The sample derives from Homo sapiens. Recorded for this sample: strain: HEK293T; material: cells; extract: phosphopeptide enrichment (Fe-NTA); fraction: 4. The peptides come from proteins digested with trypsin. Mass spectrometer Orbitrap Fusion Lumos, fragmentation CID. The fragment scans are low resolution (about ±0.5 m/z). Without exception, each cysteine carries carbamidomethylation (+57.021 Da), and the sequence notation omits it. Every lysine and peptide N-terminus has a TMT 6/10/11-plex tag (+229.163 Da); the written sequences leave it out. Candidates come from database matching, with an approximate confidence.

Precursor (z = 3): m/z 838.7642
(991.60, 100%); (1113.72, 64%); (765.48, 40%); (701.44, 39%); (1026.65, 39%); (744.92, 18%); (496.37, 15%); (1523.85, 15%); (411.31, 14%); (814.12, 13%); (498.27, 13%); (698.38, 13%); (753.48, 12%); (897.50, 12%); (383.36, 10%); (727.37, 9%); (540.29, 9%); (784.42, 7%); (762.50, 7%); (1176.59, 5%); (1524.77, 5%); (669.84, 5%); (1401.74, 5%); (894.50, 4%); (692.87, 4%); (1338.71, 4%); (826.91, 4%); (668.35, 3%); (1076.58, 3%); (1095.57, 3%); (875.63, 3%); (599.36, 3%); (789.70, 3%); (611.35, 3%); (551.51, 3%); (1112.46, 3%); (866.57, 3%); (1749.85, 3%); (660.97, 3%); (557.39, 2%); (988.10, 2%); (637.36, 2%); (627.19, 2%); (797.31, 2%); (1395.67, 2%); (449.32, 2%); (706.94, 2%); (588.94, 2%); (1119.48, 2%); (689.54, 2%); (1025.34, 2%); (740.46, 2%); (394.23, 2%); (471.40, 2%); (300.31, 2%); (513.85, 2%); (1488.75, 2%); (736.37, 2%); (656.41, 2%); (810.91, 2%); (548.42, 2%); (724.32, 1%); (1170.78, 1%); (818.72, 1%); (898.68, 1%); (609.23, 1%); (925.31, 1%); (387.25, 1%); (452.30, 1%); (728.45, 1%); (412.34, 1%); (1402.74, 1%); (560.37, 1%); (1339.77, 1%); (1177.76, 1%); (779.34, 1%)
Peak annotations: {"y5": 540.29, "y6": 611.35, "y7": 668.35, "y8": 765.48, "y8 2+": 383.36, "y10": 991.60, "y10 2+": 496.37, "y12": 1176.59, "y14": 1401.74, "y14 2+": 701.44, "y15": 1488.75, "y15 2+": 744.92, "b2": 471.40, "b3": 599.36, "b5": 727.37, "b6": 784.42, "b7": 897.50, "b8": 1026.65, "b9": 1113.72, "b9 2+": 557.39, "b11": 1338.71, "b11 2+": 669.84, "b12 2+": 698.38, "b13": 1523.85, "b13 2+": 762.50, "b15": 1749.85, "b15 2+": 875.63, "b18 2+": 988.10, "y11-H2O 2+": 551.51, "b9-H2O": 1095.57, "b11-H2O 2+": 660.97, "b13-H2O 2+": 753.48, "b5 isotope": 728.45, "b7 isotope": 898.68, "y12 isotope": 1177.76, "b11 isotope": 1339.77, "y14 isotope": 1402.74, "b13 isotope": 1524.77}
Leading candidate: LQQGAGLESPQGQPEPGAAS[-18.0106]PQR, strong
Formula: C104[13C]4H173N32[15N]O36 | Theoretical neutral mass: 2513.2826 Da | Error: -4.7 ppm | Explained intensity: 81% | Backbone bonds with an ion: 14 of 22 | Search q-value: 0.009 | Protein's organism: Homo sapiens